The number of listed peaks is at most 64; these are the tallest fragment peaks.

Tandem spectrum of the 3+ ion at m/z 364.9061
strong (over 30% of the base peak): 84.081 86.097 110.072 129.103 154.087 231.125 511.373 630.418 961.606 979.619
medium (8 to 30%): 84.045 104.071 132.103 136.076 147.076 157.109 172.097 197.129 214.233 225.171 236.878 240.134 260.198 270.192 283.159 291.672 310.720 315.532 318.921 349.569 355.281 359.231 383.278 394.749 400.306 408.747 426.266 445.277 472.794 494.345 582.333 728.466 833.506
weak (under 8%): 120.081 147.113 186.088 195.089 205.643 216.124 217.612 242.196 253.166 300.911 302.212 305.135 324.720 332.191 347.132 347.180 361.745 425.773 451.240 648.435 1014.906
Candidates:
  RIIKHGQKL (99%)
Modified residues: none
Formula: C49H89N17O11
Monoisotopic mass: 1091.6927 Da
Cleavages seen: 6 of 8
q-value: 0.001
Protein: Kelch repeat and BTB domain-containing protein 6 (KBTBD6, Q86V97)
Protein's organism: Homo sapiens
Order not fixed by the main ion series: R1-I2, G6-Q7
Peaks accounted for: Imm-Q-NH3 at 84.05, Imm-K-NH3 at 84.08, Imm-L/I at 86.10, Imm-H at 110.07, y1 at 132.10, internal GQ at 186.09, internal HG at 195.09, a2 at 242.20, b2-NH3 at 253.17, y2 at 260.20, b2 at 270.19, y5-NH3(2+) at 283.16, y5(2+) at 291.67, b5(2+) at 324.72, a3 at 355.28, precursor-NH3(3+) at 359.23, b3 at 383.28, b7-NH3(2+) at 408.75, y4 at 445.28, internal KHGQ at 451.24, b8-NH3(2+) at 472.79, b4-NH3 at 494.35, b4 at 511.37, y5 at 582.33, b5-H2O at 630.42, b5 at 648.44, b7 at 833.51, b8 at 961.61

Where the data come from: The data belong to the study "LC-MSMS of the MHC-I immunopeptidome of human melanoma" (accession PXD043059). Origin (species): Homo sapiens. Experimental condition: extract: MHC class I immunoprecipitated peptides. There was no protease digestion in this experiment. MS used: orbitrap.